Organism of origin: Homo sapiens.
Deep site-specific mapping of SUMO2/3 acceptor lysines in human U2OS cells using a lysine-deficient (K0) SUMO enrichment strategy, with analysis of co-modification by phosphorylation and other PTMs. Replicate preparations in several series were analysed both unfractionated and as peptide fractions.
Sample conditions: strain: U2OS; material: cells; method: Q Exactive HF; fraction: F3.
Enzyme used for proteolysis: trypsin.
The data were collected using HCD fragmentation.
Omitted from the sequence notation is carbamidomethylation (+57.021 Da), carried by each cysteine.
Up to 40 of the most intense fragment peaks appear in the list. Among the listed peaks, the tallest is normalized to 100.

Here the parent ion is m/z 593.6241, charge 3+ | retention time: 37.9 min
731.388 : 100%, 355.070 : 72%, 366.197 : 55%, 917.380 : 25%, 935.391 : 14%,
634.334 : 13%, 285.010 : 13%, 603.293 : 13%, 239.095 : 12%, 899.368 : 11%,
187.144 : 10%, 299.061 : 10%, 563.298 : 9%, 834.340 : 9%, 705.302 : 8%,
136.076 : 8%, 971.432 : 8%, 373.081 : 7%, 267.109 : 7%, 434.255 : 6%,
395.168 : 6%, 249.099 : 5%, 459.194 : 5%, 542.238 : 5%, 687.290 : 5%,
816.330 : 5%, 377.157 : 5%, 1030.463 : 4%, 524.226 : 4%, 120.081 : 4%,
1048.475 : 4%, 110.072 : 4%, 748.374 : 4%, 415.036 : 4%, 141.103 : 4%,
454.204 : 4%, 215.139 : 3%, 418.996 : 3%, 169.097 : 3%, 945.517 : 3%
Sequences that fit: {"EHQFYETLPAEMRK": "99%"}
Modifications: none
Mass error: +2.6 ppm
Intensity explained: 68%
Protein match: Inositol hexakisphosphate kinase 2 (IP6K2, Q9UHH9)
Organism: Homo sapiens
Precursor neutral mass: 1777.850 Da
Peak annotations: 110.07 [H immonium], 120.08 [F immonium], 136.08 [Y immonium], 141.10 [internal-PA-CO], 169.10 [internal-PA], 187.14 [internal-TL-CO], 215.14 [internal-TL], 249.10 [b2-H2O], 267.11 [b2], 366.20 [y6²⁺], 377.16 [b3-H2O], 395.17 [b3], 434.26 [y3], 459.19 [b7-H2O²⁺], 524.23 [b4-H2O], 542.24 [b4], 563.30 [y4], 634.33 [y5], 687.29 [b5-H2O], 705.30 [b5], 731.39 [y6], 748.37 [y12-NH3²⁺], 816.33 [b6-H2O], 834.34 [b6], 917.38 [b7-H2O], 935.39 [b7], 945.52 [y8], 1030.46 [b8-H2O], 1048.48 [b8]